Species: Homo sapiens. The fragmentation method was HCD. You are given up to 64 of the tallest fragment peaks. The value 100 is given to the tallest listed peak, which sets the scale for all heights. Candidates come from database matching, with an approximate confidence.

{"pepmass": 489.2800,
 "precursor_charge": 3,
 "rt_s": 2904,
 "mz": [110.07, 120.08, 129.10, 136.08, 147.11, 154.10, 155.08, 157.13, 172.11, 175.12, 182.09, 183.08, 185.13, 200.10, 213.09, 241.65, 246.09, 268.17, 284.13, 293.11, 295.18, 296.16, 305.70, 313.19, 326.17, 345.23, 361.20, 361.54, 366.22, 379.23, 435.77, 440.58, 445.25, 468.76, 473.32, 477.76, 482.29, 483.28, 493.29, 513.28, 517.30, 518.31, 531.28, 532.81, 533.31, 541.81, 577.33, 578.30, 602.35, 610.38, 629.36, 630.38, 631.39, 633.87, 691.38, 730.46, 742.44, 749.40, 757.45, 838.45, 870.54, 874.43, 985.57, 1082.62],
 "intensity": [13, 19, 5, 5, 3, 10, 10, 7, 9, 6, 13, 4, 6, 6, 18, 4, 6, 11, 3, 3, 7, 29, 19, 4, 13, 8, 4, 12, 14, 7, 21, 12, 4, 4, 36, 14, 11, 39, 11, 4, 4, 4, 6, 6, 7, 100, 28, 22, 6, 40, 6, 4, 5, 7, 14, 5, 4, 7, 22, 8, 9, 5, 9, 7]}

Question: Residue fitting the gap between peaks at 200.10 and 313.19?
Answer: Taking the difference yields 113.09, in agreement with leucine or isoleucine (L/I), residue mass 113.08.

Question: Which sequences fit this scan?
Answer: QALAPDLFHGLRK
Estimated confidence: 90%

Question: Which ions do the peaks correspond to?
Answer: 541.81 y9++, 610.38 y5, 483.28 parent-H2O+++, 473.32 y4, 296.16 b3-NH3, 577.33 y10++, 757.45 y6, 578.30 b6-H2O, 435.77 y7++, 305.70 y5++, 120.08 imm F, 213.09 int PD, 691.38 b7-H2O, 366.22 b4-H2O, 182.09 b2-H2O, 110.07 imm H, 326.17 int PDL, 493.29 y8++, 870.54 y7, 985.57 y8, 172.11 a2, 838.45 b8-H2O, 379.23 y6++, 633.87 y11++, 157.13 int AL-CO, 1082.62 y9, 295.18 b3-H2O, 533.31 y9-NH3++, 185.13 int AL, 200.10 b2, 532.81 y9-H2O++, 129.10 y1-H2O, 313.19 b3, 183.08 b2-NH3, 147.11 y1, 284.13 int APD

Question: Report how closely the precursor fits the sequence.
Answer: Theoretical m/z = 489.2807, thus error = -1.3 ppm.

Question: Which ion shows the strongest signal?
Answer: The peak at m/z 541.81 comes from y9++, that is, the last 9 residues (PDLFHGLRK), charge 2+.

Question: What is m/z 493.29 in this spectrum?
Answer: m/z 493.29 is due to y8++, that is, the last 8 residues (DLFHGLRK), charge 2+.